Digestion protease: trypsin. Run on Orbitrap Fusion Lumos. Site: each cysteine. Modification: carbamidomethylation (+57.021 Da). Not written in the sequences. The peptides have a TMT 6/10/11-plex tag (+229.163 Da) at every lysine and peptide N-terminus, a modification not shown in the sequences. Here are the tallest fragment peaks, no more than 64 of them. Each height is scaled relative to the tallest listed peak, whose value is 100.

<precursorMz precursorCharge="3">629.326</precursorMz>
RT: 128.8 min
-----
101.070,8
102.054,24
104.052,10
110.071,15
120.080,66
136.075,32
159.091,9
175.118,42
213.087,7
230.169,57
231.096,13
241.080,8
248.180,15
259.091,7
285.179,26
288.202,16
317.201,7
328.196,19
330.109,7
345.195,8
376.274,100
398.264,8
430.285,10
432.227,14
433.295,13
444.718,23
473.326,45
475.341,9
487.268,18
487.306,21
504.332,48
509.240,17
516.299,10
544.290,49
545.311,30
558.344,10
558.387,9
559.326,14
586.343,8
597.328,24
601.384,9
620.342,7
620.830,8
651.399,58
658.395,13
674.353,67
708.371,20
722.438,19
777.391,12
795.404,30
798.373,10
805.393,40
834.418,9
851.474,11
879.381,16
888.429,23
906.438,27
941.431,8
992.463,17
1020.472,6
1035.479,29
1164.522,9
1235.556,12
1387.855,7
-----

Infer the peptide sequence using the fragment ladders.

The 3+ precursor ion, m/z 629.326, has neutral mass 1884.956 Da.

y ladder as read from the C-terminus, with water plus a proton (19.018) as the base:
y1 376.274: +357.256 = K(+229.16)
y2 504.332: +128.058 = Q
y3 651.399: +147.067 = F
y4 722.438: +71.039 = A
y5 851.474: +129.036 = E
The gap from the last y ion to the whole peptide (MH+) is 1034.49, which corresponds to a gap (residues unknown)

Stepping through the b ions from the N-terminus, beginning from a proton (1.007):
b1 317.201: +316.194 = S with the terminal +229.16
b2 430.285: +113.084 = L/I
b3 559.326: +129.041 = E
b4 674.353: +115.027 = D
b5 805.393: +131.040 = M
b6 906.438: +101.045 = T
b7 1035.479: +129.041 = E
b8 1164.522: +129.043 = E
b9 1235.556: +71.034 = A
From the last b ion to the whole peptide (MH+, less water): 632.40 = a gap (residues unknown)

Match = SIEDMTEEAFQK, mass (calc.) = 1884.954 Da. The ladders do not distinguish L from I.

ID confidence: 99%
Annotated peaks: 376.274 y1, 504.332 y2, 651.399 y3, 722.438 y4, 851.474 y5, 317.201 b1, 430.285 b2, 559.326 b3, 674.353 b4, 805.393 b5, 906.438 b6, 1035.479 b7, 1164.522 b8, 1235.556 b9, 487.306 y2-NH3, 888.429 b6-H2O, 213.087 internal-TE-H2O, 231.096 internal-TE, 241.080 internal-EE-H2O, 259.091 internal-EE, 101.070 imm(Q), 102.054 imm(E), 104.052 imm(M), 120.080 imm(F), 230.169 intact tag